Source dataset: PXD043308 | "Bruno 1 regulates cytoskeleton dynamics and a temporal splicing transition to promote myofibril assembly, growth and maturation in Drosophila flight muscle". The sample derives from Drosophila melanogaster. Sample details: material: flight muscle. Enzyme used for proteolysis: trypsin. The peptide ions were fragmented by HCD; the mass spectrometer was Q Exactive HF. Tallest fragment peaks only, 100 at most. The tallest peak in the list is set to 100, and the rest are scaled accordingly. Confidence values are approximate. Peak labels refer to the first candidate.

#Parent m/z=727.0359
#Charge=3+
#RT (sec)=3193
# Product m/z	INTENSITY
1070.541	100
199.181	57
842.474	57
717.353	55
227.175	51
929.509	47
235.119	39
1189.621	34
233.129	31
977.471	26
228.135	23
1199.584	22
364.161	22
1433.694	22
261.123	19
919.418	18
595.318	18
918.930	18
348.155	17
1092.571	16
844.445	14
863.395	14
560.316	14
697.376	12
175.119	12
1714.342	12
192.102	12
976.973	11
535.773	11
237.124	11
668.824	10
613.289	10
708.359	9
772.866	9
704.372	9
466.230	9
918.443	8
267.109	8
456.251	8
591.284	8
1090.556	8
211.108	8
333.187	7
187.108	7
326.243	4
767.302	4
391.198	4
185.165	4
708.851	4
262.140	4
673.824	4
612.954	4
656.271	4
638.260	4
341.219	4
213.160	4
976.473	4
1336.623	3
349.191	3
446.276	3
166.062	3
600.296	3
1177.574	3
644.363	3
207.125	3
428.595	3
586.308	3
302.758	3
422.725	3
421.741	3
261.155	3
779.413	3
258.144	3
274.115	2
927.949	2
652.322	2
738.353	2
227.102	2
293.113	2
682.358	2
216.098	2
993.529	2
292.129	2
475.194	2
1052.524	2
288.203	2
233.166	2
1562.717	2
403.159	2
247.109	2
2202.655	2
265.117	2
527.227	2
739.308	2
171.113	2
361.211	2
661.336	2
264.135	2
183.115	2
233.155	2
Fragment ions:
- y1 +R, 175.12
- y3 +SA, 333.19
- y4 +I, 446.28
- y5 +N, 560.32
- y6 +H, 697.38
- y6^2, 349.19
- y7 +F, 844.45
- y7^2, 422.73
- y9 +PE, 1070.54
- y9^2, 535.77
- y10 +E, 1199.58
- y10^2, 600.30
- y11 +H, 1336.62
- y11^2, 668.82
- y12 +P, 1433.69
- y12^2, 717.35
- y13 +E, 1562.72
- y14^2 +Y, 863.40
- y16^2 +VQ, 976.97
- b2 +LL, 227.18
- b3 +V, 326.24
- y9-H2O, 1052.52
- y10-H2O^2, 591.28
- y13-H2O^2, 772.87
- y15-NH3^2, 918.93
- a2, 199.18
- internal LV-CO, 185.17
- internal PH-CO, 207.13
- internal LV, 213.16
- internal EP, 227.10
- internal VQ, 228.14
- internal PH, 235.12
- internal QY-CO, 264.14
- internal YE-CO, 265.12
- internal HE, 267.11
- internal QY, 292.13
- internal YE, 293.11
- internal LVQ, 341.22
- internal EPH, 364.16
- internal VQY, 391.20
- internal YEPH, 527.23
- internal PEFHNI, 738.35
- y16^2 M+1, 977.47
Proposed sequence: LLVQYEPHEPEFHNISAR
Confidence in the match: very high
Molecular formula: C99H147N27O29; Calculated monoisotopic mass: 2178.0858 Da; Precursor error: +0.0 ppm; Share of listed intensity explained: 57%; Bond coverage: 14 of 17; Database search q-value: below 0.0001; Protein: GH07821p (mRpS22, Q9VAY9); Residues: 205-222; Taxon: Drosophila melanogaster